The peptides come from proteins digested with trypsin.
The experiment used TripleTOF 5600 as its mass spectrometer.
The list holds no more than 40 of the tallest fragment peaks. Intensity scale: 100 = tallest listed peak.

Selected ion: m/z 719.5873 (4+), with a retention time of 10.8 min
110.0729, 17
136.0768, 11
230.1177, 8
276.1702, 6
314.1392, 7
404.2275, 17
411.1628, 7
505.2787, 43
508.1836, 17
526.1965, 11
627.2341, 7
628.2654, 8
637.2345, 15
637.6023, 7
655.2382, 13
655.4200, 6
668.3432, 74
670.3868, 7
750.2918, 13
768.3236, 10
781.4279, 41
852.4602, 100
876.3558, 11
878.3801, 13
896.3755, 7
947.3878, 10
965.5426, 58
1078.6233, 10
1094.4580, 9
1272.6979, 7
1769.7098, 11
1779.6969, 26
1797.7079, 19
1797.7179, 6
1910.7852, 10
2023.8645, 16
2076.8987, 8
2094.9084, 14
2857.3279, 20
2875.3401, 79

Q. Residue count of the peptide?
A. Number of residues: 25.

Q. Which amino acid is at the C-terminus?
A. Arginine, i.e. R.

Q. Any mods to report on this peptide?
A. Yes, specifically carbamidomethylation on C11.

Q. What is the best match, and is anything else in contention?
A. EDGSHELQSEC[Carbamidomethyl]GHHGHILALYTQTR
Match probability: 99%

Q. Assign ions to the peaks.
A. [(110.0729, "imm H"), (136.0768, "imm Y"), (276.1702, "y2+"), (404.2275, "y3+"), (411.1628, "internal GSHE"), (505.2787, "y4+"), (508.1836, "b5-H2O+"), (526.1965, "b5+"), (637.6023, "b17+++"), (655.2382, "b6+"), (668.3432, "y5+"), (750.2918, "b7-H2O+"), (768.3236, "b7+"), (781.4279, "y6+"), (852.4602, "y7+"), (878.3801, "b8-H2O+"), (896.3755, "b8+"), (947.3878, "b17-NH3++"), (965.5426, "y8+"), (1078.6233, "y9+"), (1094.4580, "b10-H2O+"), (1272.6979, "y11+"), (1769.7098, "a16+"), (1779.6969, "b16-H2O+"), (1797.7079, "b16+"), (1910.7852, "b17+"), (2023.8645, "b18+"), (2076.8987, "b19-H2O+"), (2094.9084, "b19+"), (2875.3401, "parent+")]

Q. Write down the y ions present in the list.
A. y2, y3, y4, y5, y6, y7, y8, y9 and y11.

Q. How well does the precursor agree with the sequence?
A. Theoretical m/z 719.5849; mass error +3.4 ppm.

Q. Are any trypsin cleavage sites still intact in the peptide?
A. No, none.